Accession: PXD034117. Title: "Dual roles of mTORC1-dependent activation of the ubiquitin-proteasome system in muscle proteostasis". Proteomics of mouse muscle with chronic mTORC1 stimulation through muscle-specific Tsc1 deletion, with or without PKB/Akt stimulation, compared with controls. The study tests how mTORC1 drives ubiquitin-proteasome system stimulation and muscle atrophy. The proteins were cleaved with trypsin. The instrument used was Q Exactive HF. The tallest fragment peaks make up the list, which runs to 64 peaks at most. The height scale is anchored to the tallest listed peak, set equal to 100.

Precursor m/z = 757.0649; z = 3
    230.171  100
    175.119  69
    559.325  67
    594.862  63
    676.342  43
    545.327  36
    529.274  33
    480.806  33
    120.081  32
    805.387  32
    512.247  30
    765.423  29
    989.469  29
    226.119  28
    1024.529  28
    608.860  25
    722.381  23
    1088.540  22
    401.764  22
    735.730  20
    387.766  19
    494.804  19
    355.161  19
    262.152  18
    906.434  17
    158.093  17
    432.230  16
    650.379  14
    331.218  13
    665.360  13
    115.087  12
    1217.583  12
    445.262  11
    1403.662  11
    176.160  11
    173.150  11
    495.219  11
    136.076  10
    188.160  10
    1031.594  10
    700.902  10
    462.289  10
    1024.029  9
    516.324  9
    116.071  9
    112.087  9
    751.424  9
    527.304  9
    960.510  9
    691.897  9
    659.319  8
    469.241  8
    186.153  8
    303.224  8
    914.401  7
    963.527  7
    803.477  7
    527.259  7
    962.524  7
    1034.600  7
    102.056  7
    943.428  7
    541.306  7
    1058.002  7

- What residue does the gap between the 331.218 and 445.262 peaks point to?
  Taking the difference yields 114.044, in agreement with asparagine (N), residue mass 114.043.

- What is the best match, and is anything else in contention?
    (tmt)-TNK(tmt)WEVM(ox)TEFPQER, probability 0.99

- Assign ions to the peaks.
  230.171 -> cleaved tag | 175.119 -> y1 | 559.325 -> b5++ | 676.342 -> y5 | 529.274 -> y4 | 120.081 -> imm F | 805.387 -> y6 | 512.247 -> y4-NH3 | 989.469 -> y8-CH4SO | 608.860 -> b6++ | 1088.540 -> y9-CH4SO | 401.764 -> b3++ | 735.730 -> prec-CH4SO+++ | 494.804 -> b4++ | 355.161 -> internal PQE | 906.434 -> y7 | 158.093 -> y1-NH3 | 331.218 -> b1 | 1217.583 -> y10-CH4SO | 445.262 -> b2 | 1403.662 -> y11-CH4SO | 112.087 -> imm R-NH3 | 659.319 -> y5-NH3 | 303.224 -> a1 | 102.056 -> imm E

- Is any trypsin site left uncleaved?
  Missed cleavage count: 1; located after K3.

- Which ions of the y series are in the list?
  y1, y4, y5, y6 and y7.

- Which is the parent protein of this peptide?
  Kelch-like protein 41 (Klhl41, A2AUC9), residues 519 to 532.